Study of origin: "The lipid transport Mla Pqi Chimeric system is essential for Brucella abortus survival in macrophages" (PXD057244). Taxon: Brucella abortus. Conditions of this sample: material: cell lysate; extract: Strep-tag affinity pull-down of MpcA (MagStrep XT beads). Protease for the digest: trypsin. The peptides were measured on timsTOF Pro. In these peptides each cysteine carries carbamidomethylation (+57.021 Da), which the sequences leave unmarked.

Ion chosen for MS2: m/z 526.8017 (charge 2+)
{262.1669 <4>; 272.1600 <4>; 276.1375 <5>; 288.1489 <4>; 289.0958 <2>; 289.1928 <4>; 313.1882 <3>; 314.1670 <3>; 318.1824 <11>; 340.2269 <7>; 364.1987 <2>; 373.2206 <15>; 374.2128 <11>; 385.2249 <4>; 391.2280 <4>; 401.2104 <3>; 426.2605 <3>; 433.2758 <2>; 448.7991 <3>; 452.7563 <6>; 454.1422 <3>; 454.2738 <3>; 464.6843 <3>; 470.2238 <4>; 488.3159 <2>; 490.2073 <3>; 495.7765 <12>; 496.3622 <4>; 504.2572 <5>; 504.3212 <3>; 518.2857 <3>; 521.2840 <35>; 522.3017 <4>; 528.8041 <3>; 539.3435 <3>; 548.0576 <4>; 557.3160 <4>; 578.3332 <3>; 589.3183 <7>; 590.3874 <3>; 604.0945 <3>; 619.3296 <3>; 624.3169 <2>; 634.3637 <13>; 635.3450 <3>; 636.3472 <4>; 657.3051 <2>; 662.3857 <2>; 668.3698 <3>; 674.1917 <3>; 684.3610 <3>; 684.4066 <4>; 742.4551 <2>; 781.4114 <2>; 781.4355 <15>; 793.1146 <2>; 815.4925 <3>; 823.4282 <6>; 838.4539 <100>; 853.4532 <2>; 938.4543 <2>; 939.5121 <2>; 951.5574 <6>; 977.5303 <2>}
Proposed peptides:
1) TLGFLFGAAR | 99%
Formula: C50H77N13O12; Calculated monoisotopic mass: 1051.5815 Da; Precursor mass error: +7.0 ppm; Intensity explained: 53%; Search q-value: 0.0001; Source protein: Colicin V production protein, hypothetical (BruAb1_0470, Q57ER9); Protein positions: 102-111; Taxon: Brucella abortus
Fragment annotation: b3 272.1600, internal-LGF 318.1824, y4 374.2128, y7(2+) 391.2280, b4-H2O 401.2104, y5-NH3 504.2572, prec-NH3(2+) 518.2857, y5 521.2840, y6 634.3637, y7 781.4355, y8 838.4539, y9 951.5574